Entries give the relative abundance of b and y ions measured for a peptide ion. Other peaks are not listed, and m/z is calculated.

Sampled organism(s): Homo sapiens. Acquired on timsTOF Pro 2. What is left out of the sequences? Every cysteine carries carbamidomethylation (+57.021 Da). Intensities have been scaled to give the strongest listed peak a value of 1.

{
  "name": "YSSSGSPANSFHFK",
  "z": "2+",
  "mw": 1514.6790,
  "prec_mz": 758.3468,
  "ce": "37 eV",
  "mz": [294.181,431.240,578.309,665.341,737.310,779.383,850.421,947.473,1034.505,1091.527,1178.559,1265.591,1352.623],
  "intensity": [0.60,0.59,0.94,0.57,0.50,0.91,0.31,1.00,0.50,0.47,0.62,0.38,0.50],
  "ann": ["y2","y3","y4","y5","b8","y6","y7","y8","y9","y10","y11","y12","y13"]
}

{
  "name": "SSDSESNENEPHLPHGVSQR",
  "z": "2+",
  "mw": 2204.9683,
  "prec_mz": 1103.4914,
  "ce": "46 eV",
  "mz": [290.098,546.299,780.411,1127.607,1176.429],
  "intensity": [1.00,0.70,0.51,0.27,0.34],
  "ann": ["b3","y5","y7","y10","b11"]
}

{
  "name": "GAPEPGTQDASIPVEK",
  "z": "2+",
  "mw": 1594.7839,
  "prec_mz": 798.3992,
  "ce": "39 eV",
  "mz": [355.161,472.277,585.361,610.283,743.430,858.457,1124.522,1144.584,1241.637,1370.680,1467.733],
  "intensity": [0.83,1.00,0.17,0.60,0.58,0.48,0.40,0.46,0.45,0.47,0.35],
  "ann": ["b4","y4","y5","b7","y7","y8","b12","y11","y12","y13","y14"]
}

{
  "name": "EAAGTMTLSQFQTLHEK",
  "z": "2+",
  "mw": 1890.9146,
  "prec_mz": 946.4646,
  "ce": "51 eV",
  "mz": [413.214,526.298,561.234,627.346,662.281,755.405,775.365,862.398,902.473,1117.564,1137.525,1462.736],
  "intensity": [0.48,0.85,0.81,0.73,1.00,0.60,0.70,0.67,0.71,0.78,0.57,0.39],
  "ann": ["y3","y4","b6","y5","b7","y6","b8","b9","y7","y9","b11","y12"]
}

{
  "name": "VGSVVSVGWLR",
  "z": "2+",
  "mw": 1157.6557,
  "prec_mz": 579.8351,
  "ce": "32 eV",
  "mz": [244.129,343.198,531.304,630.372,717.404,816.473,915.541,1002.573,1059.595],
  "intensity": [0.50,0.44,0.34,0.59,1.00,0.26,0.63,0.24,0.32],
  "ann": ["b3","b4","y4","y5","y6","y7","y8","y9","y10"]
}

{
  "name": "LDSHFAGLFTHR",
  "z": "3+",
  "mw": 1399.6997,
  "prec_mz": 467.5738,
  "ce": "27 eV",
  "mz": [312.178,413.226,453.209,543.286,560.294,586.802,600.278,644.315,673.378,728.336,730.399,801.437,841.420,948.505],
  "intensity": [0.46,1.00,0.15,0.76,0.37,0.50,0.50,0.24,0.42,0.26,0.39,0.45,0.67,0.43],
  "ann": ["y2","y3","b4","y9++","y4","y10++","b5","y11++","y5","b7","y6","y7","b8","y8"]
}

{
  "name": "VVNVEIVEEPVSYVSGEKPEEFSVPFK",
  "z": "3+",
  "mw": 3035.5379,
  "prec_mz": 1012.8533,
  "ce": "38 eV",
  "mz": [313.187,391.234,412.255,541.298,654.382,753.451,790.404,882.493,915.451,964.986,1011.536,1013.512,1078.033,1142.555,1192.089,1207.636,1207.657,1248.631,1313.152],
  "intensity": [0.64,0.49,0.52,1.00,0.87,0.70,0.98,0.31,0.99,0.79,0.33,0.95,0.59,0.34,0.42,0.59,0.25,0.45,0.67],
  "ann": ["b3","y3","b4","b5","b6","b7","y14++","b8","y16++","y17++","b9","y18++","y19++","y20++","y21++","y10","b11","y22++","y23++"]
}

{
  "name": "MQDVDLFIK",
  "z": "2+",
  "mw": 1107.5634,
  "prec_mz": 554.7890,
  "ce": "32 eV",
  "mz": [260.197,375.133,407.265,520.349,635.376,734.445,849.381,849.472,977.530],
  "intensity": [0.70,0.45,0.35,0.42,0.37,0.63,1.00,0.48,0.51],
  "ann": ["y2","b3","y3","y4","y5","y6","b7","y7","y8"]
}

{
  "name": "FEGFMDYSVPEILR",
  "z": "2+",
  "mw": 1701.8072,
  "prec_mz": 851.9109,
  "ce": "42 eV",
  "mz": [277.118,334.140,401.287,481.208,530.330,612.249,627.382,726.451,727.276,813.483,890.339,976.546,977.371,1076.439,1091.573,1222.614,1426.703],
  "intensity": [0.32,0.25,0.41,0.41,0.24,0.55,0.64,0.18,0.13,0.66,0.27,0.64,0.26,0.13,1.00,0.22,0.19],
  "ann": ["b2","b3","y3","b4","y4","b5","y5","y6","b6","y7","b7","y8","b8","b9","y9","y10","y12"]
}

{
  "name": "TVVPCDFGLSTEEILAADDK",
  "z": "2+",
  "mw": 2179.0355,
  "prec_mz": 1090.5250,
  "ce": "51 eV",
  "mz": [262.140,377.167,397.245,448.204,519.241,632.325,672.302,745.409,819.371,876.392,1003.494,1191.574,1361.679],
  "intensity": [1.00,0.39,0.66,0.88,0.51,0.81,0.63,0.08,0.40,0.60,0.19,0.76,0.50],
  "ann": ["y2","y3","b4","y4","y5","y6","b6","y7","b7","b8","y9","y11","y13"]
}

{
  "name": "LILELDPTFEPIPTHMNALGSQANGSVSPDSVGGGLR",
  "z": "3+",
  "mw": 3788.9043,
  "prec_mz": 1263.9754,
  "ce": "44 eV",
  "mz": [582.386,697.413,857.448,944.480,1205.082,1381.761],
  "intensity": [0.86,1.00,0.17,0.57,0.72,0.47],
  "ann": ["b5","b6","y9","y10","y25++","b12"]
}

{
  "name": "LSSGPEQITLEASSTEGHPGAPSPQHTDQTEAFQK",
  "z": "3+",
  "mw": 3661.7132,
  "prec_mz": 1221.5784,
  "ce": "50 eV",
  "mz": [345.177,493.277,571.272,622.320,699.331,807.381,812.415,842.900,851.426,919.937,988.466,1016.977,1025.490,1067.500,1117.532,1132.022,1155.589,1175.538,1219.054,1226.626,1230.088,1319.094,1375.636,1426.160,1482.702],
  "intensity": [0.48,0.39,0.69,0.63,0.60,0.43,1.00,0.40,0.54,0.62,0.33,0.45,0.72,0.20,0.39,0.34,0.24,0.77,0.29,0.36,0.23,0.47,0.59,0.26,0.25],
  "ann": ["b4","y4","b6","y5","b7","y14++","b8","y15++","y7","y17++","y18++","y19++","b21++","y9","b23++","y21++","b11","y22++","y23++","b12","b25++","y25++","y26++","y27++","y28++"]
}

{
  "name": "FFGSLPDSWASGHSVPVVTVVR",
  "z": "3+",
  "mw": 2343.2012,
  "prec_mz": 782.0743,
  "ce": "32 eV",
  "mz": [295.144,352.166,439.198,474.303,552.282,575.341,649.334,654.375,747.415,769.493,790.931,868.561,896.971,953.513,955.594,997.029,1025.539,1092.652,1149.674],
  "intensity": [0.41,0.33,0.29,0.17,0.27,0.36,0.13,0.27,0.24,0.41,0.39,0.15,1.00,0.51,0.14,0.18,0.46,0.11,0.12],
  "ann": ["b2","b3","b4","y4","b5","y11++","b6","y13++","y14++","y7","y15++","y8","y17++","y18++","y9","y19++","y20++","y10","y11"]
}

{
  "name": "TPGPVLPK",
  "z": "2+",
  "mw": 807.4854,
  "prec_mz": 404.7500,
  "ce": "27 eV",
  "mz": [244.166,357.250,553.371,565.334,610.392,662.387,707.445],
  "intensity": [0.93,0.83,0.60,0.61,0.50,0.98,1.00],
  "ann": ["y2","y3","y5","b6","y6","b7","y7"]
}